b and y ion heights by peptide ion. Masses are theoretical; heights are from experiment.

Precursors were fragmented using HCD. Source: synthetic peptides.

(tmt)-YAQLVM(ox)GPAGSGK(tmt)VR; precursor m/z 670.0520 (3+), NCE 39
175.119, 32 y(1)
274.187, 3 y(2)
316.226, 1 y(3)++
344.737, 14 y(4)++
388.253, 4 y(5)++
393.234, 38 b(1)
416.764, 5 y(6)++
452.282, 2 y(7)++
464.271, 35 b(2)
500.809, 29 y(8)++
529.319, 32 y(9)++
592.329, 100 b(3)
602.837, 4 y(10)++
652.371, 1 y(11)++
705.413, 68 b(4)
708.913, 1 y(12)++
775.499, 4 y(5)
804.482, 23 b(5)
808.461, 1 y(14)++
832.520, 11 y(6)
903.557, 7 y(7)
917.518, 1 b(14)++
951.517, 1 b(6)
1000.610, 10 y(8)
1008.539, 2 b(7)
1057.632, 19 y(9)
1204.667, 1 y(10)

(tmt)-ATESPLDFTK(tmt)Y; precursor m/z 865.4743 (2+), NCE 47
301.207, 100 b(1)
402.255, 63 b(2)
531.298, 85 b(3)
539.339, 21 y(2)
600.329, 14 y(8)++
618.330, 40 b(4)
640.387, 12 y(3)
715.382, 4 b(5)
787.455, 13 y(4)
828.466, 5 b(6)
902.482, 4 y(5)
943.493, 25 b(7)
1015.566, 1 y(6)
1090.562, 2 b(8)
1112.619, 4 y(7)

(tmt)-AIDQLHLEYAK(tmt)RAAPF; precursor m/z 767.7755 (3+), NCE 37
166.086, 3 y(1)
263.139, 36 y(2)
301.207, 46 b(1)
334.176, 3 y(3)
414.291, 22 b(2)
454.264, 46 b(6)++
510.806, 13 b(7)++
529.318, 100 b(3)
561.314, 9 y(5)
575.327, 23 b(8)++
576.840, 24 y(8)++
641.361, 7 y(9)++
656.859, 8 b(9)++
657.377, 89 b(4)
697.903, 11 y(10)++
766.433, 20 y(11)++
770.461, 88 b(5)
822.975, 8 y(12)++
887.004, 22 y(13)++
907.520, 17 b(6)
918.572, 5 y(6)
944.518, 9 y(14)++
989.609, 10 y(7)
1001.060, 11 y(15)++
1020.604, 8 b(7)
1149.646, 8 b(8)
1152.673, 17 y(8)
1281.715, 25 y(9)
1394.799, 19 y(10)
1531.858, 8 y(11)

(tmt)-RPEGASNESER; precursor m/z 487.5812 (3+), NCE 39
175.119, 100 y(1)
193.639, 23 b(1)++
304.162, 12 y(2)
306.687, 31 b(3)++
335.198, 15 b(4)++
370.716, 12 b(5)++
386.271, 10 b(1)
391.194, 49 y(3)
414.232, 19 b(6)++
471.254, 67 b(7)++
520.236, 29 y(4)
535.775, 86 b(8)++
538.236, 8 y(10)++
579.291, 41 b(9)++
634.279, 30 y(5)
643.812, 46 b(10)++
721.311, 43 y(6)
849.370, 32 y(8)
941.500, 7 b(7)
1075.465, 22 y(10)

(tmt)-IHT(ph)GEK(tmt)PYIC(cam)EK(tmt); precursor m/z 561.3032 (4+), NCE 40
240.660, 14 b(2)++
331.167, 5 b(3)++
333.178, 9 y(3)++
343.254, 36 b(1)
359.678, 4 b(4)++
376.276, 70 y(1)
389.720, 2 y(4)++
424.199, 14 b(5)++
434.572, 5 b(7)+++
480.313, 33 b(2)
488.927, 2 b(8)+++
505.318, 57 y(2)
519.778, 5 y(6)++
602.828, 21 b(6)++
665.349, 100 y(3)
698.407, 9 y(7)++
732.886, 3 b(8)++
762.928, 3 y(8)++
778.433, 24 y(4)
789.428, 1 b(9)++
791.439, 5 y(9)++
941.496, 6 y(5)
1038.549, 8 y(6)